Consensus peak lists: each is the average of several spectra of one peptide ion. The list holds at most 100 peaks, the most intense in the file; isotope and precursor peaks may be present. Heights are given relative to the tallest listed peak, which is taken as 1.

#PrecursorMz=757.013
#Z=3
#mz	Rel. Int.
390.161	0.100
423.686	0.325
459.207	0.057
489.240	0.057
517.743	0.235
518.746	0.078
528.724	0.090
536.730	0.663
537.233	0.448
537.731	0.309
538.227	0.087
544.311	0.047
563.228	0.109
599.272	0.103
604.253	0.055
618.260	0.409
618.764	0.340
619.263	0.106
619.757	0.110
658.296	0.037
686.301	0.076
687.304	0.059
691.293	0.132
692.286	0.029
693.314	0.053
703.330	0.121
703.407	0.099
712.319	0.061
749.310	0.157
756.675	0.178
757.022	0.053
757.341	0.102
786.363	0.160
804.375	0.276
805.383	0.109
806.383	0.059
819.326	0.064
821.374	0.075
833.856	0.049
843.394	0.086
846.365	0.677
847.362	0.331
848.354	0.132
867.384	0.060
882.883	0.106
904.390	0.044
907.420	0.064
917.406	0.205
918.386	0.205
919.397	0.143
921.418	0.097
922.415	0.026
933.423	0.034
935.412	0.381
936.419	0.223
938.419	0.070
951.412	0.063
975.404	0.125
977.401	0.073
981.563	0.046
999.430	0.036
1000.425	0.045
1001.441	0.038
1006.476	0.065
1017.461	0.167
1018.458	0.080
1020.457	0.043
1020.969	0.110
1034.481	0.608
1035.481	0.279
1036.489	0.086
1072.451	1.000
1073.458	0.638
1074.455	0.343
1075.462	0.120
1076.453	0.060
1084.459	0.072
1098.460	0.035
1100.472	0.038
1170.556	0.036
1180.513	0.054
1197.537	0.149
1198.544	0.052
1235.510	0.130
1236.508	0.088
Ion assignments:
563.228,y4
749.310,y5 +W
846.365,y6 +P
423.686,y6^2+
975.404,y7 +E
1072.451,y8 +P
536.730,y8^2+
1235.510,y9 +Y
618.260,y9^2+
489.240,b4
703.330,b6 +DV
804.375,b7 +T
935.412,b8 +M
1034.481,b9 +V
1197.537,b10 +Y
686.301,b6-NH3
786.363,b7-H2O
917.406,b8-H2O
918.386,b8-NH3
1017.461,b9-NH3
1180.513,b10-NH3
907.420,a8
1006.476,a9
390.161,internal YPE
537.233,y8^2+ iso1
537.731,y8^2+ iso2
538.227,y8^2+ iso3
618.764,y9^2+ iso1
619.263,y9^2+ iso2
619.757,y9^2+ iso3
687.304,b6-NH3 iso1
805.383,b7 iso1
806.383,b7 iso2
847.362,y6 iso1
848.354,y6 iso2
919.397,b8-NH3 iso1
936.419,b8 iso1
1018.458,b9-NH3 iso1
1035.481,b9 iso1
1036.489,b9 iso2
1073.458,y8 iso1
1074.455,y8 iso2
1075.462,y8 iso3
1198.544,b10 iso1
1236.508,y9 iso1
Candidate: INNFDVTMVYPEPWC[Carbamidomethyl]MPR, very high, 99%
Modified residues: carbamidomethylation on C15 | Formula: C102H149N25O28S3 | Calculated monoisotopic mass: 2268.0166 Da | Backbone bonds with an ion: 10 of 17 | Order taken from the database: I1-F4, D5-V6, C15-R18

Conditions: Species: Zea mays. For these spectra the fragmentation method was CID.